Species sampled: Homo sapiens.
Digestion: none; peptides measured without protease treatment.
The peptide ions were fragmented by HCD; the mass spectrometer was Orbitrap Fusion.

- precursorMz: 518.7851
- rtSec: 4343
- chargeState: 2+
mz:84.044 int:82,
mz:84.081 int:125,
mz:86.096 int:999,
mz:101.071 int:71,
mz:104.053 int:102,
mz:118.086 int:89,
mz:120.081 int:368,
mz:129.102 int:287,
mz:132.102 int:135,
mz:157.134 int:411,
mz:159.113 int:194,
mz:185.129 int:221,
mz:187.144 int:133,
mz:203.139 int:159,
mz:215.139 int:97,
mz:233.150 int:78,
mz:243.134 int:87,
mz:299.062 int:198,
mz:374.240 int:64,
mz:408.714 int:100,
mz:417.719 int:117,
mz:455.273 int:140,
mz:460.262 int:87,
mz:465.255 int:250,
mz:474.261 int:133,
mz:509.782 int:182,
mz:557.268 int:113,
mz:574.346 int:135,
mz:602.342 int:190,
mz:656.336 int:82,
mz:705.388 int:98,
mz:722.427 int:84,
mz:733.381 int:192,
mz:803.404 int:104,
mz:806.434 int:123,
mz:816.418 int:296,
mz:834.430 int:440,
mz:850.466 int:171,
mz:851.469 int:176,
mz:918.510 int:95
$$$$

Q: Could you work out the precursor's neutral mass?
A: The calculation (m/z − 1.00728) × 2 returns 1035.556 Da.

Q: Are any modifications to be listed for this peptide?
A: No modifications to list.

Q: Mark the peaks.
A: 203.139 -> y2 +LA; 455.273 -> b4; 602.342 -> b5 +F; 733.381 -> b6 +M; 834.430 -> b7 +T; 417.719 -> b7²⁺; 474.261 -> b8²⁺ +L; 185.129 -> y2-H2O; 816.418 -> b7-H2O; 408.714 -> b7-H2O²⁺; 465.255 -> b8-H2O²⁺; 574.346 -> a5; 705.388 -> a6; 806.434 -> a7; 509.782 -> precursor-H2O²⁺; 187.144 -> int. TL-CO; 215.139 -> int. TL; 84.044 -> immonium Q-NH3; 86.096 -> immonium L/I; 101.071 -> immonium Q; 104.053 -> immonium M; 120.081 -> immonium F

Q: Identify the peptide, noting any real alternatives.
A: RLGQFMTLA (confident, 99%)

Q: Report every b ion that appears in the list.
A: b4, b5, b6, b7 and b8.